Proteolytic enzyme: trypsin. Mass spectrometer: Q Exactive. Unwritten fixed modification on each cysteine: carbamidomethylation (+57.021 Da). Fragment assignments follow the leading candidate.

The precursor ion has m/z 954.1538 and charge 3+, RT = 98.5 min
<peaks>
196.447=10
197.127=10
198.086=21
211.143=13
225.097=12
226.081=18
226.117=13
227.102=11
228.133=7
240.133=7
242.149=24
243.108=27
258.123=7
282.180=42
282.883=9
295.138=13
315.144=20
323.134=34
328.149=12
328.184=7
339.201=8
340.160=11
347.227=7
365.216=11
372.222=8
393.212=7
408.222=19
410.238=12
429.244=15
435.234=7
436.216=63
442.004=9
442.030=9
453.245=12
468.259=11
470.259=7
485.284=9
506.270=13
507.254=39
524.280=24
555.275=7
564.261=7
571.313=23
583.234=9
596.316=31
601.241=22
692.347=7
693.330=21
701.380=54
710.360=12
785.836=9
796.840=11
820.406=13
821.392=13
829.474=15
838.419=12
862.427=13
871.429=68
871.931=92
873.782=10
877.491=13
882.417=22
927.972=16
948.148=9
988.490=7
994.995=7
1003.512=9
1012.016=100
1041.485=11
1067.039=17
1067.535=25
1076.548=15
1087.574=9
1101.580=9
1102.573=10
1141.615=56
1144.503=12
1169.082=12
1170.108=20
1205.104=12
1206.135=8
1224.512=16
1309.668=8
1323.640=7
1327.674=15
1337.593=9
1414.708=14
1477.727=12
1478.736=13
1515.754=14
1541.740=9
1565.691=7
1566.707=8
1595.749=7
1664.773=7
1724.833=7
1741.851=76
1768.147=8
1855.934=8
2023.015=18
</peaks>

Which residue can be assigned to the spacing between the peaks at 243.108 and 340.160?
It works out to 97.052, which fits proline (P) (residue mass 97.053).

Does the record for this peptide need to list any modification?
No, none to report.

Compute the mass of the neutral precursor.
The m/z less the proton mass (1.00728), all multiplied by 3, is 2859.440 Da.

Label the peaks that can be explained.
347.227 (y3 +SLK), 701.380 (y6 +PQE), 829.474 (y7 +K), 1141.615 (y10 +PSQ), 571.313 (y10^2+), 1327.674 (y12 +GE), 1414.708 (y13 +S), 1515.754 (y14 +T), 1741.851 (y16 +PE), 871.429 (y16^2+), 927.972 (y17^2+ +L), 2023.015 (y19 +PA), 1012.016 (y19^2+), 1169.082 (y21^2+ +WQ), 1309.668 (y24^2+ +PLA), 243.108 (b2 +QN), 340.160 (b3 +P), 453.245 (b4 +L), 524.280 (b5 +A), 710.360 (b6 +W), 838.419 (b7 +Q), 470.259 (y8-H2O^2+), 1724.833 (y16-NH3), 862.427 (y16-H2O^2+), 1067.039 (y20-H2O^2+), 1067.535 (y20-NH3^2+), 225.097 (b2-H2O), 226.081 (b2-NH3), 323.134 (b3-NH3), 435.234 (b4-H2O), 436.216 (b4-NH3), 506.270 (b5-H2O), 507.254 (b5-NH3), 692.347 (b6-H2O), 693.330 (b6-NH3), 820.406 (b7-H2O), 821.392 (b7-NH3), 988.490 (b9-H2O), 1101.580 (b10-H2O), 1102.573 (b10-NH3), 948.148 (precursor-H2O^3+), 211.143 (int PL), 226.117 (int QP), 227.102 (int PE), 258.123 (int AW), 282.180 (int PLA), 315.144 (int WQ), 328.149 (int PET), 410.238 (int QPAL), 468.259 (int PLAW), 555.275 (int PQESL), 596.316 (int PLAWQ), 601.241 (int PETSGE), 871.931 (y16^2+ isotope)

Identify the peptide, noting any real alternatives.
* QNPLAWQPALPETSGEPSQKPQESLK [0.99]

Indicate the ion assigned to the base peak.
The signal at m/z 1012.016 corresponds to y19^2+, namely the last 19 residues (PALPETSGEPSQKPQESLK), charge 2+.

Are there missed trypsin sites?
Missed cleavages: none.

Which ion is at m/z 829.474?
The ion y7 gives the peak at m/z 829.474; it corresponds to the last 7 residues (KPQESLK), charge 1+.